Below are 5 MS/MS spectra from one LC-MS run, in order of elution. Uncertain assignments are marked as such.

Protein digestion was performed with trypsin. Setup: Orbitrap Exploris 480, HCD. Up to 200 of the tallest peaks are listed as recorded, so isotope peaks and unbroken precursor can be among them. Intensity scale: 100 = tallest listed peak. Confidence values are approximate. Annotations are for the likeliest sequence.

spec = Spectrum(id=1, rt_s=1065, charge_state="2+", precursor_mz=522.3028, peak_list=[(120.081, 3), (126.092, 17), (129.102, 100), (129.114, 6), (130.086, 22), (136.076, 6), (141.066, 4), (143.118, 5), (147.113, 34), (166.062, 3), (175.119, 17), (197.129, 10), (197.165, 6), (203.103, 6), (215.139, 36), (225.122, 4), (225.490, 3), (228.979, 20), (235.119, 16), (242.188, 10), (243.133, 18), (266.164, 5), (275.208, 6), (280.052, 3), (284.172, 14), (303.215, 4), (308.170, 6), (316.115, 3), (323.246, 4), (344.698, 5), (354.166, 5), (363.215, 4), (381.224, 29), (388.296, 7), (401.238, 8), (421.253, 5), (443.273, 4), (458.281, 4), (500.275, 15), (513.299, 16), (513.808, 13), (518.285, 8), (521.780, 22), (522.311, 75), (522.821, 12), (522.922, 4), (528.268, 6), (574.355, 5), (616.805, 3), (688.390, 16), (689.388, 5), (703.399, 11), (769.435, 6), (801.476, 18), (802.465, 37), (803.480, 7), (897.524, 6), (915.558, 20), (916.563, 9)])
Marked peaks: none
Suggested sequence: unassigned

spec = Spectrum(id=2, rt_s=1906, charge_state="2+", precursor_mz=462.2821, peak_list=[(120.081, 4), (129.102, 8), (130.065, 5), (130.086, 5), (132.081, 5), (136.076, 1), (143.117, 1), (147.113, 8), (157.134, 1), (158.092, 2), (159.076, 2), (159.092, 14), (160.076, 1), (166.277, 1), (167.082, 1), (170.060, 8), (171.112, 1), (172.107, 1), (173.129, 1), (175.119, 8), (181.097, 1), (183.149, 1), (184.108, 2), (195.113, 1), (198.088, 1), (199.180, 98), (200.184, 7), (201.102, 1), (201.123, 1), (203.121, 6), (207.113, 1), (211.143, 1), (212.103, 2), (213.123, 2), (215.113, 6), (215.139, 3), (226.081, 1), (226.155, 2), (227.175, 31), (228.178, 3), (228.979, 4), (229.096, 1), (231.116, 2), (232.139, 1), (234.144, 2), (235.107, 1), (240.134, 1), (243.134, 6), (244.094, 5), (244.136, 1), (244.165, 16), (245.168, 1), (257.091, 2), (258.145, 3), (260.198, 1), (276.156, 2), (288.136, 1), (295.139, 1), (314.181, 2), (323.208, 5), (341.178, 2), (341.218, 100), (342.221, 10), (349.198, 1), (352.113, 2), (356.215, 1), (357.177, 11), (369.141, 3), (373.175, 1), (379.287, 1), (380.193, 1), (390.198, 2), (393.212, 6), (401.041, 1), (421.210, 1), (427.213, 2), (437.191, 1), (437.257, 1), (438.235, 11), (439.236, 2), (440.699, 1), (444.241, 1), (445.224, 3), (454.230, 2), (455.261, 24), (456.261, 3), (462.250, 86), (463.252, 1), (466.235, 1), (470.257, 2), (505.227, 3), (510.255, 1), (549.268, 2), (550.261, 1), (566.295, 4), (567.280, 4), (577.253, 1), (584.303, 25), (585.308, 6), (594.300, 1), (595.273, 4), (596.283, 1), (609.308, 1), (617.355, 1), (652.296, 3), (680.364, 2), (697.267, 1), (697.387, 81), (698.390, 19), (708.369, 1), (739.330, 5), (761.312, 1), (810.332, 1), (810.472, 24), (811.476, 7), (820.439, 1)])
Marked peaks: y1 +K = 147.113; y2 +P = 244.165; y3 +P = 341.218; y4 +N = 455.261; y5 +E = 584.303; y6 +I = 697.387; y6 2+ = 349.198; y7 +L = 810.472; b2 +LL = 227.175; y1-H2O = 129.102; y1-NH3 = 130.086; y2-H2O = 226.155; y3-H2O = 323.208; y4-NH3 = 438.235; y5-H2O = 566.295; y5-NH3 = 567.280; y6-NH3 = 680.364; a2 = 199.180; int. NP-CO = 184.108; int. PP = 195.113; int. NP = 212.103; int. IE-CO = 215.139; int. EN-H2O = 226.081; int. IE = 243.134; int. EN = 244.094; int. LIE = 356.215; int. IEN = 357.177; int. IENP = 454.230; int. LIEN = 470.257; a2 M+1 = 200.184; b2 M+1 = 228.178; int. IE M+1 = 244.136; y2 M+1 = 245.168; y3 M+1 = 342.221; y4-NH3 M+1 = 439.236; y4 M+1 = 456.261; y5 M+1 = 585.308; y6 M+1 = 698.390; y7 M+1 = 811.476
Suggested sequence: LLIENPPK - 0.99
Probable second peptide in the scan: WSFDNEK [z=2] - y2 = 276.156; y3 = 390.198; y4 = 505.227; y5 = 652.296; y6 = 739.330

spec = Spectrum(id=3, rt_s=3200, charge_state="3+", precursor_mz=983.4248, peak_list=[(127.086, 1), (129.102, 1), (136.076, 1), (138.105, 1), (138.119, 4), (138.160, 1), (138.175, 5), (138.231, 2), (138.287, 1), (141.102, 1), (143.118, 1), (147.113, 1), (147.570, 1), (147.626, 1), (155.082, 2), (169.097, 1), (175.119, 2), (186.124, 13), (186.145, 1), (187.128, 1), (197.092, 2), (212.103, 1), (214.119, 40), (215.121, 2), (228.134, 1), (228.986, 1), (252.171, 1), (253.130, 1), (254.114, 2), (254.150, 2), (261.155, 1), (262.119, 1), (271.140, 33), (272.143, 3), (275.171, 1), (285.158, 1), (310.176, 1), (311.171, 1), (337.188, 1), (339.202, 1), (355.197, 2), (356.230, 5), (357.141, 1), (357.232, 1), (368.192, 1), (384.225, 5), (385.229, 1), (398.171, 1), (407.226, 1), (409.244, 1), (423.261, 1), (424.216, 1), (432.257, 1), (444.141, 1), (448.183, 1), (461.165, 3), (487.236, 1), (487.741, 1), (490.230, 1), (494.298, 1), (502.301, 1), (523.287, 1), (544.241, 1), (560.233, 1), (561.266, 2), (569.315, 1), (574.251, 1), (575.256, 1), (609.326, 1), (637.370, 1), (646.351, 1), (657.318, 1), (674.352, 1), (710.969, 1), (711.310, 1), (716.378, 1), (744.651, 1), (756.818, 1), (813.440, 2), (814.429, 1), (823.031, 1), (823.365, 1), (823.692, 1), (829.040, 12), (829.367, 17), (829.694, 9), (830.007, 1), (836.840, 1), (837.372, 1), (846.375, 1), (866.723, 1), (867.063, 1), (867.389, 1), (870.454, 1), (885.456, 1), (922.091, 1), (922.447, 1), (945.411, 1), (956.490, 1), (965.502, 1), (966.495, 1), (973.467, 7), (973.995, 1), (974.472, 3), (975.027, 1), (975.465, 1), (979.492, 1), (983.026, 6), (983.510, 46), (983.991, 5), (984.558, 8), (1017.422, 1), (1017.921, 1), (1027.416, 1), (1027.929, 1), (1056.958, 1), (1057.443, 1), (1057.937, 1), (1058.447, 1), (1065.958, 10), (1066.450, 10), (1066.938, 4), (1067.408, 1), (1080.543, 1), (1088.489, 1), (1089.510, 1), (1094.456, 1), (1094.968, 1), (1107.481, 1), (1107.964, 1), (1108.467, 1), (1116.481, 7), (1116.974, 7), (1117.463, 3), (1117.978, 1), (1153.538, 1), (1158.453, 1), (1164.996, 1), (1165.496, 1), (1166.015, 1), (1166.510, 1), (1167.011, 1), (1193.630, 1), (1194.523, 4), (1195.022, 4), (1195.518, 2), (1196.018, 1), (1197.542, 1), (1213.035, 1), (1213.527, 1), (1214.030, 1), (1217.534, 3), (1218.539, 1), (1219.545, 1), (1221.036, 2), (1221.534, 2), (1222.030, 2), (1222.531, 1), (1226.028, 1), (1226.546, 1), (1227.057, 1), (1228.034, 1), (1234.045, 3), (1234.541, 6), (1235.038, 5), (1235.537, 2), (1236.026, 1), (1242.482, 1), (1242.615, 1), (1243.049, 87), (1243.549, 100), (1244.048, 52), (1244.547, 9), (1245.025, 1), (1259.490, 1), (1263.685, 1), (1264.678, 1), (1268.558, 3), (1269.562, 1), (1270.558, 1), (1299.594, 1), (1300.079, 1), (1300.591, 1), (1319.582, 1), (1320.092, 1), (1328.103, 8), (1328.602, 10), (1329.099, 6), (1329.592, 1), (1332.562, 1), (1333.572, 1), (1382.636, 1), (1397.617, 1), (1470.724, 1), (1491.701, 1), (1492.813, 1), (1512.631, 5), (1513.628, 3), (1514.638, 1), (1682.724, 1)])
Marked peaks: none
Suggested sequence: not identified

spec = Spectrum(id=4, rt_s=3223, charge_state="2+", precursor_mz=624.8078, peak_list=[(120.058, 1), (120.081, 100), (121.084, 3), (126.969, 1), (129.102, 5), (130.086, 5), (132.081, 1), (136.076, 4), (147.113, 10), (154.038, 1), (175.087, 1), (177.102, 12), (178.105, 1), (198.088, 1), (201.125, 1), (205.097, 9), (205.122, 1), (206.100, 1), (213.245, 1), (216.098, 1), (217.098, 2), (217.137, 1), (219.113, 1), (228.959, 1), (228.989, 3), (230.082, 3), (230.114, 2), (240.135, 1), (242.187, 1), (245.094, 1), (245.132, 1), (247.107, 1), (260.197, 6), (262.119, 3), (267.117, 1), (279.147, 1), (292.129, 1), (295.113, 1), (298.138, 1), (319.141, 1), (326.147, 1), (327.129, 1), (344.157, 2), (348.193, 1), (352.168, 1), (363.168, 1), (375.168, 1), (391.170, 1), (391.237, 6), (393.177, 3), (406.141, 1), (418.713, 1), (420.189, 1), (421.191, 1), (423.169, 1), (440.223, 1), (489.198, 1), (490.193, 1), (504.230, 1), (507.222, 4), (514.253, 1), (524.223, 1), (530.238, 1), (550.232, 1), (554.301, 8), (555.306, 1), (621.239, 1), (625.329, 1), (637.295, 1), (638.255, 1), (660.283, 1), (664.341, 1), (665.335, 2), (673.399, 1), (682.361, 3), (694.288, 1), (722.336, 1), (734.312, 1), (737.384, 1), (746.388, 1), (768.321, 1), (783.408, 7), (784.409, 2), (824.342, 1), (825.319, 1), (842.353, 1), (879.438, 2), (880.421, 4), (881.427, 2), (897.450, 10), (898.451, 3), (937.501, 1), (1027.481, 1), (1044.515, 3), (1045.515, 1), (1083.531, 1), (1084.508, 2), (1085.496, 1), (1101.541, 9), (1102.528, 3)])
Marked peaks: y1 +K = 147.113; y2 +L = 260.197; y3 +M = 391.237; y4 +Y = 554.301; y5 +Q = 682.361; y6 +T = 783.408; y7 +N = 897.450; y8 +F = 1044.515; y9 +G = 1101.541; b2 +FG = 205.097; b3 +F = 352.168; y1-H2O = 129.102; y1-NH3 = 130.086; y2-H2O = 242.187; y5-NH3 = 665.335; y7-H2O = 879.438; y7-NH3 = 880.421; y7-H2O 2+ = 440.223; y8-NH3 2+ = 514.253; y9-H2O = 1083.531; b5-NH3 = 550.232; a2 = 177.102; int. NT-H2O = 198.088; int. NT = 216.098; int. ML-CO = 217.137; int. TQ = 230.114; int. ML = 245.132; int. FN = 262.119; int. YM-CO = 267.117; int. QY = 292.129; int. YM = 295.113; int. GFN = 319.141; int. NTQ-H2O = 326.147; int. NTQ = 344.157; int. FNT = 363.168; int. TQY-H2O = 375.168; int. TQY = 393.177; int. GFNT = 420.189; int. QYM = 423.169; int. NTQY = 507.222; F immonium = 120.081; Y immonium = 136.076; F immonium M+1 = 121.084; a2 M+1 = 178.105; b2 M+1 = 206.100; y4 M+1 = 555.306; y6 M+1 = 784.409; y7-NH3 M+1 = 881.427; y7 M+1 = 898.451; y8 M+1 = 1045.515
Suggested sequence: FGFNTQYMLK - 0.99

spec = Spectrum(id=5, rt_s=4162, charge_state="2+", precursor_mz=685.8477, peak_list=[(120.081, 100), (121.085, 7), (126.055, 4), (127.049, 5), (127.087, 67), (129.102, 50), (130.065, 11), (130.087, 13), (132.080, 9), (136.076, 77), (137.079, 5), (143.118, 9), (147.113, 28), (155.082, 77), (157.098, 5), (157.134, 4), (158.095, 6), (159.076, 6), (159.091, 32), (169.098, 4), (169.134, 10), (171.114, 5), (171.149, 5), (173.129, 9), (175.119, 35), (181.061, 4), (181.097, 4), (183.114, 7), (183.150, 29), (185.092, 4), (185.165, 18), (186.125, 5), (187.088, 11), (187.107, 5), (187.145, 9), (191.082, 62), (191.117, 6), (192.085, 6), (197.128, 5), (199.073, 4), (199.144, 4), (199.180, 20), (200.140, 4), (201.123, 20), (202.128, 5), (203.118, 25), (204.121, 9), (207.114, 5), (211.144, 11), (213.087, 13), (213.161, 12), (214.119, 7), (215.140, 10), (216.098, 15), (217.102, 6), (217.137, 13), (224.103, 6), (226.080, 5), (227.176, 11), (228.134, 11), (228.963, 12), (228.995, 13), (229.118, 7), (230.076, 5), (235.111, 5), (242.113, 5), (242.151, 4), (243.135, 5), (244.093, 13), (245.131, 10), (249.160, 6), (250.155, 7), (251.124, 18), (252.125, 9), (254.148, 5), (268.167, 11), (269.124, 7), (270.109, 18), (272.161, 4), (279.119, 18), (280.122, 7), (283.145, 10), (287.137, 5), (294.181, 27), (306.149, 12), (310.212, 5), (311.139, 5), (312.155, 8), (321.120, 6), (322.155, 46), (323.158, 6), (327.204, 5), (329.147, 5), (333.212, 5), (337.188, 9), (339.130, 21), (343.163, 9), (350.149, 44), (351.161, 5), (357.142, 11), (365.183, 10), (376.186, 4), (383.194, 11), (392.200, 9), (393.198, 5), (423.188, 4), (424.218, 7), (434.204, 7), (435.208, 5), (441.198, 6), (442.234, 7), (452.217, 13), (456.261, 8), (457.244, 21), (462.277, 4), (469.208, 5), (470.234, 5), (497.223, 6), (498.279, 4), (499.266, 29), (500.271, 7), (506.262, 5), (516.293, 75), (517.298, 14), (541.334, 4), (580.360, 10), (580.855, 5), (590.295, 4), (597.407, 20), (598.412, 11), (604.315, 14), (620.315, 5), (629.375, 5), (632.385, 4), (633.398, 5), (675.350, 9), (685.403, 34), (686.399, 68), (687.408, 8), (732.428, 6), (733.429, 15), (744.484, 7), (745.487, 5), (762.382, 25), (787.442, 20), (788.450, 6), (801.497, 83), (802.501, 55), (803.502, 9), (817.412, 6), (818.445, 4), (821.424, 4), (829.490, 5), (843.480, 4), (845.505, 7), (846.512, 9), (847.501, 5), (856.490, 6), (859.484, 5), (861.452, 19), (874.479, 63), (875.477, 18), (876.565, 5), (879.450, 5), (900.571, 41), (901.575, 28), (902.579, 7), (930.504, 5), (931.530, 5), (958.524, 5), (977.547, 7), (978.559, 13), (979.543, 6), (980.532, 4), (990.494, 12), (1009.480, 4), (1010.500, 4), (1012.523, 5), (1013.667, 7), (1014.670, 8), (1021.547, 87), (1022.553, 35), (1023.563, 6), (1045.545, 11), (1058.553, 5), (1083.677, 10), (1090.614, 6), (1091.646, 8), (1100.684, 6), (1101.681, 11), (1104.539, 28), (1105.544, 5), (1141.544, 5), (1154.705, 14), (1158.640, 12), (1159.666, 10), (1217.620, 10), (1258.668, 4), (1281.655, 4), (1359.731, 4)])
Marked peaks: y1 +R = 175.119; y4 +PPF = 516.293; y5 +I = 629.375; y7 +TG = 787.442; y8 +S = 874.479; y9 +F = 1021.547; y10 2+ +W = 604.315; b2 +YW = 350.149; b3 +F = 497.223; y1-NH3 = 158.095; y4-H2O = 498.279; y4-NH3 = 499.266; a2 = 322.155; int. TGI-H2O = 254.148; int. GIP = 268.167; int. TGI = 272.161; F immonium = 120.081; Y immonium = 136.076; W immonium = 159.091; F immonium M+1 = 121.085; Y immonium M+1 = 137.079; a2 M+1 = 323.158; y4-NH3 M+1 = 500.271; y4 M+1 = 517.298; y7 M+1 = 788.450; y8 M+1 = 875.477; y9 M+1 = 1022.553; y9 M+2 = 1023.563
Suggested sequence: YWFSTGIPPFR - 0.95
Probable second peptide in the scan: FMLMLTGLQSVK [z=2] - y1 = 147.113; y3 = 333.212; b3 = 392.200; y7 = 732.428; y8 = 845.505